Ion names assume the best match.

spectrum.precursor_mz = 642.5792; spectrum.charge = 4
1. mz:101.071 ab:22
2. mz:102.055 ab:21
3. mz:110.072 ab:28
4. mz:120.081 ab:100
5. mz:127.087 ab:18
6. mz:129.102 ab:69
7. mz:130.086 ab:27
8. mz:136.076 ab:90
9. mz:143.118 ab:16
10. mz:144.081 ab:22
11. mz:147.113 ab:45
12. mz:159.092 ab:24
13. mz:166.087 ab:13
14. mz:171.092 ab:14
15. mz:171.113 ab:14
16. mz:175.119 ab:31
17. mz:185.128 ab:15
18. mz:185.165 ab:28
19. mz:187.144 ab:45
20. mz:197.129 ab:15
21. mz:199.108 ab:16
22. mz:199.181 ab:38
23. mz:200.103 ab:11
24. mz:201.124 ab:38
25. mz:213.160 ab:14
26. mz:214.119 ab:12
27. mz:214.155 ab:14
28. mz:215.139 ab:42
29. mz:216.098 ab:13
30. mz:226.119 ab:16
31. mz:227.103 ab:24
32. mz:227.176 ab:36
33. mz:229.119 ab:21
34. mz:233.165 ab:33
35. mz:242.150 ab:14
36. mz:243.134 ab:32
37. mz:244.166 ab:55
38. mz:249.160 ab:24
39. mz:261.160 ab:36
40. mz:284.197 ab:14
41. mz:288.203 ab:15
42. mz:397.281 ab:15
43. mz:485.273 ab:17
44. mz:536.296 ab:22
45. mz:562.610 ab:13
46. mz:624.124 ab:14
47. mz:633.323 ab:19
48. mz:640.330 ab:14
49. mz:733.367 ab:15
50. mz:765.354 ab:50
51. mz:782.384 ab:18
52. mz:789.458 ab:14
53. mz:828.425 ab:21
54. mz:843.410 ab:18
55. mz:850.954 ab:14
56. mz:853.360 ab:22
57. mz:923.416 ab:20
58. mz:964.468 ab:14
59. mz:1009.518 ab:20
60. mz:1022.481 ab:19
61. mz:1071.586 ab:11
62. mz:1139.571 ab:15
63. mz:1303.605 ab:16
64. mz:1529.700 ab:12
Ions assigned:
- 147.113: y1 +K
- 640.330: y5
- 1303.605: y10
- 1529.700: y12 +PE
- 765.354: y12++
- 227.176: b2 +LL
- 129.102: y1-H2O
- 130.086: y1-NH3
- 199.181: a2
- 101.071: Imm-Q
- 102.055: Imm-E
- 136.076: Imm-Y
Putative peptide: LLVSQGVVNQPEYEEEISKYDK
Confidence: 60%

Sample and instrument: The sample comes from Homo sapiens. Recorded for this sample: material: kidney tissue; method: LC-MS/MS, Q Exactive HF. Fragmentation: HCD.